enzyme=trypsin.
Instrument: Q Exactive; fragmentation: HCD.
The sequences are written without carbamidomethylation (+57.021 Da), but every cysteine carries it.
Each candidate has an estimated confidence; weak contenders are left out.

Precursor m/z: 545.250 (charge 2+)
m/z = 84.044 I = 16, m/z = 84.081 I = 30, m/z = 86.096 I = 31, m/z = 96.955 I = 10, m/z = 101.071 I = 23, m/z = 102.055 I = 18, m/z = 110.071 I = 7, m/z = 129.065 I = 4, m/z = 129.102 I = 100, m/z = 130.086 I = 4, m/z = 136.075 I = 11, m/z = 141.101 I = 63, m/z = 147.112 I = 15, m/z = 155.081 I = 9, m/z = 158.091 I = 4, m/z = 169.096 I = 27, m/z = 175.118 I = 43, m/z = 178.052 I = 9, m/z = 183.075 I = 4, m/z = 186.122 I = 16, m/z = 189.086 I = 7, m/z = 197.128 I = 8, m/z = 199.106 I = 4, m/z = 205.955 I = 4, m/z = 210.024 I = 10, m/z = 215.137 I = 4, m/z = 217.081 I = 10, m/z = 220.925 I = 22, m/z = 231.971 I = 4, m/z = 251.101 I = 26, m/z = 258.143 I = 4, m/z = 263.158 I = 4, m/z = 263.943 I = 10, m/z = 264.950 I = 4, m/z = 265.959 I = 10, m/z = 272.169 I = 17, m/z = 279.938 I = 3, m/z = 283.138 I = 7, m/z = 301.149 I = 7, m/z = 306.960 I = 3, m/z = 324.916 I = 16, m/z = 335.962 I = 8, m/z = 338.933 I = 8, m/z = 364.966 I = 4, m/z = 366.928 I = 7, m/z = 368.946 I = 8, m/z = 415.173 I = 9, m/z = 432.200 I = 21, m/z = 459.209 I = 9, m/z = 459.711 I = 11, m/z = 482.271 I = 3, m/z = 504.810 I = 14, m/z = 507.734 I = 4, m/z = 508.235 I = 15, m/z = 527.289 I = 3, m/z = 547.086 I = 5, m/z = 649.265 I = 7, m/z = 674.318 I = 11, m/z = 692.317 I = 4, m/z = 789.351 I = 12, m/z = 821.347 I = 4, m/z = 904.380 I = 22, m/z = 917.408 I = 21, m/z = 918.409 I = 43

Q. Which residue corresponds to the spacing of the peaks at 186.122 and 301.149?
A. Gap 115.027: aspartate (D), residue mass 115.027.

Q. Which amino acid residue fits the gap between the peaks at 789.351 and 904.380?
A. The gap amounts to 115.029; the matching residue is aspartate (D) at residue mass 115.027.

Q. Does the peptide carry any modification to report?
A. No, nothing to report.

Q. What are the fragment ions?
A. 84.044 -> Imm-E-18 | 84.081 -> Imm-K-17 | 86.096 -> Imm-L/I | 102.055 -> Imm-E | 158.091 -> y1-17 | 169.096 -> b2-17 | 175.118 -> y1 | 186.122 -> b2 | 283.138 -> b3-18 | 301.149 -> b3 | 415.173 -> y3-17 | 432.200 -> y3 | 507.734 -> y8-18^2 | 789.351 -> y6 | 904.380 -> y7

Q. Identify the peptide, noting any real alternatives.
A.
* GKDDEIPCR, probability 98%

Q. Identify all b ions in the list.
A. b2 and b3.

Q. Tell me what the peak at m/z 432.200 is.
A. m/z 432.200 is assigned as y3, that is, the last 3 residues (PCR), charge 1+.

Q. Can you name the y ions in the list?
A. y1, y3, y6 and y7.